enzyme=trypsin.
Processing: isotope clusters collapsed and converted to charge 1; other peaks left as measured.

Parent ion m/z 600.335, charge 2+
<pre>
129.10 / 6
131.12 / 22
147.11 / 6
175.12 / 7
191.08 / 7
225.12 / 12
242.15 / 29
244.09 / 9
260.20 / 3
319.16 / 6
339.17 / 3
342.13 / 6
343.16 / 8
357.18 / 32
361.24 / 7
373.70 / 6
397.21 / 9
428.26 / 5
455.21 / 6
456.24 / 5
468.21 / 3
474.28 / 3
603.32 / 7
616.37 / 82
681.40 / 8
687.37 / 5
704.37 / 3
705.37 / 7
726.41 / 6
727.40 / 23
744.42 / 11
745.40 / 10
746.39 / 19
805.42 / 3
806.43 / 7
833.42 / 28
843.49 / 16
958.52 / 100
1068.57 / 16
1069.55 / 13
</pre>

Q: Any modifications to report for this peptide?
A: No modifications to list.

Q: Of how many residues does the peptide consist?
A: It contains 11 residues.

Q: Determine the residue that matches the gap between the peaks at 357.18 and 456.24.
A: Measured gap 99.06 versus residue mass 99.07: a match to valine (V).

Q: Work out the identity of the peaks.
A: 147.11 y1 +K; 260.20 y2 +L; 361.24 y3 +T; 616.37 y6 +PSA; 744.42 y7 +Q; 843.49 y8 +V; 958.52 y9 +D; 242.15 b2 +LQ; 357.18 b3 +D; 456.24 b4 +V; 129.10 y1-H2O; 726.41 y7-H2O; 727.40 y7-NH3; 1068.57 y10-H2O; 1069.55 y10-NH3; 225.12 b2-NH3; 339.17 b3-H2O; 244.09 int. QD; 343.16 int. QDV

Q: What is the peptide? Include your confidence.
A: {"LQDVQPSATLK": "99%"}

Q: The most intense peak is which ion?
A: m/z 958.52 represents y9, namely the last 9 residues (DVQPSATLK), charge 1+.

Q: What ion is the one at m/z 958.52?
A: The ion at m/z 958.52 is y9, corresponding to the last 9 residues (DVQPSATLK), charge 1+.

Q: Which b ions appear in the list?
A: b2, b3 and b4.

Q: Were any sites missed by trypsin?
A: No missed cleavages.